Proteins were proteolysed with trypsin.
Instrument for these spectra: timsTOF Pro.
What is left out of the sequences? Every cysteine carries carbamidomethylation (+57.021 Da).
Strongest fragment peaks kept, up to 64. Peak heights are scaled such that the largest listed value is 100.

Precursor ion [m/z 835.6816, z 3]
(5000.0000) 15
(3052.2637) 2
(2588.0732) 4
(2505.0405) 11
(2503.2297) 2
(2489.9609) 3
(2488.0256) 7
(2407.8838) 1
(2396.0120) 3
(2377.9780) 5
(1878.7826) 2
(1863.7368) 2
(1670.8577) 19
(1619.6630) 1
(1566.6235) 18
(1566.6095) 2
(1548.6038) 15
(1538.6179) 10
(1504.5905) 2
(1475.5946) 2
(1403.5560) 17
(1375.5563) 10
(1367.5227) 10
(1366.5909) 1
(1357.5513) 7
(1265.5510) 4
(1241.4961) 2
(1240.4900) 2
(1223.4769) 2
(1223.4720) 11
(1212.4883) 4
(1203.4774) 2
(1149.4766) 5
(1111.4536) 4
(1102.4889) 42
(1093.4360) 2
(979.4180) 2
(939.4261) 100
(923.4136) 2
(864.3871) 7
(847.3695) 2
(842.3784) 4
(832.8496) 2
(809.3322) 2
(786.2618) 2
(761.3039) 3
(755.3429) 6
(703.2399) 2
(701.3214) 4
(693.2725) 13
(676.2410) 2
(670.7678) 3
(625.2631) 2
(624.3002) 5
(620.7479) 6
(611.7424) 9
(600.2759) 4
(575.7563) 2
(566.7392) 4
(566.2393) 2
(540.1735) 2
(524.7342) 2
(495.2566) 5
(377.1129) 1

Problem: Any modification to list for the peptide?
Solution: The answer is no.

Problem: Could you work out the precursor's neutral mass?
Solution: M = (m/z − 1.00728) × 3 = 2504.023 Da.

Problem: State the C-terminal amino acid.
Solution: That is lysine (K).

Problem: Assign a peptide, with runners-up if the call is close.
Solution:
  NDKNQTYDCTYYPSMEGQYK (99%)

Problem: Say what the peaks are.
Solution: 495.2566 (y4+), 624.3002 (y5+), 755.3429 (y6+), 842.3784 (y7+), 939.4261 (y8+), 1102.4889 (y9+), 1265.5510 (y10+), 1366.5909 (y11+), 600.2759 (b5+), 701.3214 (b6+), 864.3871 (b7+), 979.4180 (b8+), 1240.4900 (b10+), 620.7479 (b10++), 1403.5560 (b11+), 1566.6235 (b12+), 847.3695 (b7-NH3+), 1223.4720 (b10-NH3+), 611.7424 (b10-H2O++), 693.2725 (b11-H2O++), 1548.6038 (b12-H2O+), 1863.7368 (b15-H2O+), 1375.5563 (a11+), 1538.6179 (a12+), 2505.0405 (parent+), 377.1129 (internal-DCT), 540.1735 (internal-TYDC), 1241.4961 (b10+ isotope)

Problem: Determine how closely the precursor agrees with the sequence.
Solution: The mass error is -1.2 ppm, as the calculated m/z is 835.6826.

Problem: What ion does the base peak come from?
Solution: The peak at m/z 939.4261 belongs to y8+, i.e. the last 8 residues (PSMEGQYK), charge 1+.

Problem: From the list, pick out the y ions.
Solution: y4, y5, y6, y7, y8, y9, y10 and y11.

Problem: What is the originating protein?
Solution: Calponin-homology (CH) domain-containing protein (EDS130_LOCUS9179, A0A813YTV1, Adineta ricciae), residues 358 to 377; it is shared, with other genes numbering 2.